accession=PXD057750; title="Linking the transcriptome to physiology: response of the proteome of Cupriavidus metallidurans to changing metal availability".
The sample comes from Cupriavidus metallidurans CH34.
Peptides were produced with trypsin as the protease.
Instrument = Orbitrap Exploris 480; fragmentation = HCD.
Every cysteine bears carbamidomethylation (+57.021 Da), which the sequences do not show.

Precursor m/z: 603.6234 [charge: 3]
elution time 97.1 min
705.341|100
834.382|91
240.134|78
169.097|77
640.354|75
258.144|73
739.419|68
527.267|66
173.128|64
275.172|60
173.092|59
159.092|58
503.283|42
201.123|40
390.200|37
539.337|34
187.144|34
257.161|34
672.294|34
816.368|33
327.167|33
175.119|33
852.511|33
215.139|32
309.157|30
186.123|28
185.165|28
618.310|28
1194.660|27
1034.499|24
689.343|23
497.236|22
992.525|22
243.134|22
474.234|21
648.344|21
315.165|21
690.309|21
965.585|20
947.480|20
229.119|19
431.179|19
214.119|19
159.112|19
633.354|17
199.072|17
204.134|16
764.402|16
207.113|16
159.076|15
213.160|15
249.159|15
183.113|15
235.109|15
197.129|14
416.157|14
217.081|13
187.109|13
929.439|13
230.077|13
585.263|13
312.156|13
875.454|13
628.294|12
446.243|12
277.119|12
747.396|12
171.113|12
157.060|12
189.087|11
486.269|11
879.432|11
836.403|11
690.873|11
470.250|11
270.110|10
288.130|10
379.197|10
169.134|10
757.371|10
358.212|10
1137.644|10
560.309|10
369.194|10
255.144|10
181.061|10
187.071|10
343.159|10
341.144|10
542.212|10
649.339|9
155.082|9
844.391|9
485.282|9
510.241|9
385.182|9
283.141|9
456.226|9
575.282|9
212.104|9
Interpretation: TAPAASFESLESDLDQK [0.99]
Monoisotopic mass: 1807.8476 Da | Precursor error: +0.4 ppm | Intensity explained: 32% | Backbone bonds with an ion: 9 of 16
Explained peaks: y(2) 275.17, y(3) 390.20, y(4) 503.28, y(5) 618.31, y(6) 705.34, y(7) 834.38, y(8) 947.48, y(8)(2+) 474.23, y(9) 1034.50, b(2) 173.09, y(2)-H2O 257.16, y(2)-NH3 258.14, y(7)-H2O 816.37, b(2)-H2O 155.08, b(9)-H2O 844.39, int APA 240.13, int PAAS 327.17, int SDLD 431.18